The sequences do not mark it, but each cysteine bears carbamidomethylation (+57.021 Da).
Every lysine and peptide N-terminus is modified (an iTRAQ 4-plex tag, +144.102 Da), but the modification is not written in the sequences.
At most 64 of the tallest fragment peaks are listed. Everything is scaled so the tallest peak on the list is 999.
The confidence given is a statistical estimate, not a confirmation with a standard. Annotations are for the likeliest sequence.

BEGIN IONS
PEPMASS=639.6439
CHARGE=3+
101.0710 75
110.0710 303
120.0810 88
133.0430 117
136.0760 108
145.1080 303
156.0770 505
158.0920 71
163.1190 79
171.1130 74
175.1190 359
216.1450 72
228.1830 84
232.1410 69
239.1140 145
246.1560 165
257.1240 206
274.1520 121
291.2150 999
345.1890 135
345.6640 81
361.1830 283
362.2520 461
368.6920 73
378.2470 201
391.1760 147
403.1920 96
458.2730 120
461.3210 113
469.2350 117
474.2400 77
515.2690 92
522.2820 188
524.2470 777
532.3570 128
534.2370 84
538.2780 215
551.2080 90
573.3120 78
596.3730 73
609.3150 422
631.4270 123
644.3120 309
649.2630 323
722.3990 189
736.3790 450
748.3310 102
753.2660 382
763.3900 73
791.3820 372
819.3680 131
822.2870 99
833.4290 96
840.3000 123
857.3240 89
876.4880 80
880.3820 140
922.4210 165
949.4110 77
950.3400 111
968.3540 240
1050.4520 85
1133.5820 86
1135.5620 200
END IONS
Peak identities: y1+ at 291.2150 | y2+ at 378.2470 | y3+ at 538.2780 | y5+ at 736.3790 | y5++ at 368.6920 | b1+ at 246.1560 | b3+ at 524.2470 | b7+ at 880.3820 | b8-H2O+ at 949.4110 | b9-H2O+ at 1050.4520 | C(cam) immonium at 133.0430 | Y immonium at 136.0760 | intact tag at 145.1080
Suggested sequence: TYDPSGDSTLPTCSK, 0.99
Modifications: only the fixed ones; Calculated monoisotopic mass: 1915.9077 Da; Mass error: +1.1 ppm; Intensity explained: 31%; Cleavages seen: 7 of 14; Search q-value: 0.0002; Species: Mus musculus; Residues the ladder does not order: Y2-D3, P4-D7, S8-L10, P11-T12

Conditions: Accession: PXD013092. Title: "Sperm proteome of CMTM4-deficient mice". Sample origin: Mus musculus. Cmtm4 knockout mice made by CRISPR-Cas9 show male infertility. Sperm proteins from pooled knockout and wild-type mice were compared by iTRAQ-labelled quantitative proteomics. The sample: material: sperm; itraq mix: Cmtm4 knockout and wild type. Enzyme used for proteolysis: trypsin. Mass spectrometer used: Q Exactive.